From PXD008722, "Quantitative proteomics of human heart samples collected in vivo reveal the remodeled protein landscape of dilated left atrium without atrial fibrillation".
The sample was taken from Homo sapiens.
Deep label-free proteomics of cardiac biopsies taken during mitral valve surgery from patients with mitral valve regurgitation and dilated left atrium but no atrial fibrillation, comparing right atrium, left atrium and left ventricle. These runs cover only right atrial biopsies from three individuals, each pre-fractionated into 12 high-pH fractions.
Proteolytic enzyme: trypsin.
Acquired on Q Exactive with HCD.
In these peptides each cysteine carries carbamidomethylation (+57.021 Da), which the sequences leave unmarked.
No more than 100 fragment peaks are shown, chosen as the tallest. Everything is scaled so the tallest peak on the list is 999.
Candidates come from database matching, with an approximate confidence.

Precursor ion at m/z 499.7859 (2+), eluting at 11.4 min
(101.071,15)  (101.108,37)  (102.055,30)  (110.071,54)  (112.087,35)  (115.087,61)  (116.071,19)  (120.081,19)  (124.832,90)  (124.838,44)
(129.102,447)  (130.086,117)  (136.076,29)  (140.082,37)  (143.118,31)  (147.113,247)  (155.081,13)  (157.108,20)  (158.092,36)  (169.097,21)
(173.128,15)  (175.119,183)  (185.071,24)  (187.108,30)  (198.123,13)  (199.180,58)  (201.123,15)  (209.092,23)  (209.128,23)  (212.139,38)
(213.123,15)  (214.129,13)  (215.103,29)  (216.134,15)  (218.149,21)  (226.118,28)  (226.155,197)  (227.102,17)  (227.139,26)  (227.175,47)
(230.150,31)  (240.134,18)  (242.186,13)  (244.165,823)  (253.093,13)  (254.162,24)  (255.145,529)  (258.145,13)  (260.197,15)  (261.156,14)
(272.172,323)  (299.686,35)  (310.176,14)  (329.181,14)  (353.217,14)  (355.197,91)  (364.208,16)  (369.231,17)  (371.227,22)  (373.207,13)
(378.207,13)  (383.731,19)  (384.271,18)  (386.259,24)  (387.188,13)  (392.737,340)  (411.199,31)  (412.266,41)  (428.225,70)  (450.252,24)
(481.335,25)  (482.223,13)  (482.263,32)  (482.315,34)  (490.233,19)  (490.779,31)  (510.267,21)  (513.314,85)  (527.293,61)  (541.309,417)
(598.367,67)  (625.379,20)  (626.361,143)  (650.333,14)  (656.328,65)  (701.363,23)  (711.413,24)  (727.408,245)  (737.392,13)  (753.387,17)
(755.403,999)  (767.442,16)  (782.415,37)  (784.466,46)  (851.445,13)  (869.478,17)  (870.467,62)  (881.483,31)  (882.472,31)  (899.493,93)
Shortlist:
- VDGRVVEPK, probability 99%
Modifications: none
Elemental formula: C43H75N13O14
Error: +1.6 ppm
Intensity explained: 66%
Cleavages seen: 7 of 8
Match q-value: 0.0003
Peak identities: 101.11: immonium K | 102.06: immonium E | 112.09: immonium R-NH3 | 129.10: y1-H2O | 130.09: y1-NH3 | 147.11: y1 | 187.11: a2 | 209.09: int(EP-H2O) | 214.13: int(GR) | 215.10: b2 | 226.16: y2-H2O | 227.10: int(EP) | 227.14: y2-NH3 | 244.17: y2 | 255.15: b5-H2O^2+ | 355.20: y3-H2O | 373.21: y3 | 378.21: b7^2+ | 383.73: y7-H2O^2+ | 392.74: y7^2+ | 411.20: b4-NH3 | 412.27: int(GRVV) | 428.23: b4 | 450.25: y8^2+ | 490.78: parent-H2O^2+ | 510.27: b5-NH3 | 527.29: b5 | 598.37: a6 | 626.36: b6 | 727.41: a7 | 737.39: b7-H2O | 755.40: b7 | 767.44: y7-NH3 | 784.47: y7 | 881.48: y8-H2O | 882.47: y8-NH3 | 899.49: y8